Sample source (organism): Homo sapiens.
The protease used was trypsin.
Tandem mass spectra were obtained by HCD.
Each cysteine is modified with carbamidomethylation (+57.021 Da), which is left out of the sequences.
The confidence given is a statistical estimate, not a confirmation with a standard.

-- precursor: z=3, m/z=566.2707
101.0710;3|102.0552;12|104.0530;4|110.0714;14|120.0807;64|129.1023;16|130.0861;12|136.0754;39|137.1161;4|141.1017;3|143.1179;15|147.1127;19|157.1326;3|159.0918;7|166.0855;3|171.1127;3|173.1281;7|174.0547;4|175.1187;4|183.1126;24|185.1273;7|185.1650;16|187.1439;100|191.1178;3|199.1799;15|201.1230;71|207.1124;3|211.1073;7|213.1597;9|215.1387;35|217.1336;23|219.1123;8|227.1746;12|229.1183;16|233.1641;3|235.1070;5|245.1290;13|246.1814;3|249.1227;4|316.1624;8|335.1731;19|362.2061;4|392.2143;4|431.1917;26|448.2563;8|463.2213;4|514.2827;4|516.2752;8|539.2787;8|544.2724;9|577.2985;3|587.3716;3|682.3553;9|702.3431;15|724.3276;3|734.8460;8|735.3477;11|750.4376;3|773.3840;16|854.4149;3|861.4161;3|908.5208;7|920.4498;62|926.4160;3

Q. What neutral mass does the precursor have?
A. 1695.790 Da, which is the difference m/z − 1.00728 multiplied by 3.

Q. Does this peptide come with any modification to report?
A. Yes. What should be reported: oxidation on M10.

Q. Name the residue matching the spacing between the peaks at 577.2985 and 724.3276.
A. Spacing 147.0291 -> methionine (M) with oxidation, residue mass 147.0354.

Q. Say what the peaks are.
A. {"a1": 102.0552, "immonium M": 104.0530, "immonium F": 120.0807, "y1-H2O": 129.1023, "y1-NH3": 130.0861, "y1": 147.1127, "a2": 201.1230, "b2-H2O": 211.1073, "b2": 229.1183, "int(PFA)": 316.1624, "y3": 335.1731, "int(PFAD)": 431.1917, "y4": 448.2563, "a5": 516.2752, "b5": 544.2724, "y5": 577.2985, "y6": 724.3276, "y13^2+": 734.8460, "y13^2+ isotope": 735.3477}

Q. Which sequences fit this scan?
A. EVPFADLSNM[+15.9949]EIGMK, probability 99%